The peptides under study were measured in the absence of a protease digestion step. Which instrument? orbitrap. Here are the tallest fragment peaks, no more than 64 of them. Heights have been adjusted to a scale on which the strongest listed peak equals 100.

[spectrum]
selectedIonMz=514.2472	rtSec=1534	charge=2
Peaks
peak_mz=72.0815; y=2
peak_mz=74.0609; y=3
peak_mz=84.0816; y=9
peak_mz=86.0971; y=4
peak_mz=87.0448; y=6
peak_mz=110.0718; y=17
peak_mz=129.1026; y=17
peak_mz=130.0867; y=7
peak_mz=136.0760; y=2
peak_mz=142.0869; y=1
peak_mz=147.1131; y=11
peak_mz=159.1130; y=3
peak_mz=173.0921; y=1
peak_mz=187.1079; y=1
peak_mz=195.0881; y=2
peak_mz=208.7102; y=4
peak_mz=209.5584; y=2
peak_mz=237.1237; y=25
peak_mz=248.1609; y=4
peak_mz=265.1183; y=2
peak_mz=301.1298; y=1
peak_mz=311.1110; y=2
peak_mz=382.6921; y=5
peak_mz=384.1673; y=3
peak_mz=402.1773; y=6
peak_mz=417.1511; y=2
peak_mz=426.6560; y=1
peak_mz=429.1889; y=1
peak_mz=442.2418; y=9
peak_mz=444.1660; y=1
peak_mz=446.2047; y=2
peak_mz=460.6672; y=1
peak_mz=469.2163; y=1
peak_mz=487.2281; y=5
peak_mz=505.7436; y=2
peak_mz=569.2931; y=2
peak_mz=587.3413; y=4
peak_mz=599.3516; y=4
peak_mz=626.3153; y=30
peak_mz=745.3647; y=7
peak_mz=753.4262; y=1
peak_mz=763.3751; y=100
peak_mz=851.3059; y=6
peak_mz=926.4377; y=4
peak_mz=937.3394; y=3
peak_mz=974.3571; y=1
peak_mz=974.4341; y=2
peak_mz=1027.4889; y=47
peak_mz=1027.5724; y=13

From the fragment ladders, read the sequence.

The neutral mass of the precursor (m/z 514.2472, 2+) is 1026.480 Da.

The y ladder begins at 19.018 (water plus a proton) and is read from the C-terminus:
y1 147.1131: +128.0953 = K
y2 248.1609: +101.0478 = T
y 569.2931: +321.1322 = a stretch of undetermined residues
y 626.3153: +57.0222 = G
y 763.3751: +137.0598 = H
y 926.4377: +163.0626 = Y
Step from the final y ion to the whole peptide (MH+): 101.05 = T

b ladder as read from the N-terminus, with a proton (1.007) as the base:
b2 265.1183: +264.1110 = a gap that may be T + Y (this step gives no order)
b3 402.1773: +137.0590 = H

The steps fix TYHG<gap 321.1322>TK, where a mass stands for residues that they leave open.

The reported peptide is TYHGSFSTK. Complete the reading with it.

321.1322 Da is SFS, whose residues add up to 321.132.
The peptide's calculated mass is 1026.477 Da.

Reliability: 99%
Assignments: y1 147.1131; y2 248.1609; y5 569.2931; y6 626.3153; y7 763.3751; y8 926.4377; b2 265.1183; b3 402.1773; y1-H2O 129.1026; y1-NH3 130.0867; y7-H2O 745.3647; b3-H2O 384.1673; a1 74.0609; a2 237.1237; precursor 1027.4889; internal HG 195.0881; internal YH 301.1298; internal HGSF 429.1889; immonium K-NH3 84.0816; immonium H 110.0718; immonium Y 136.0760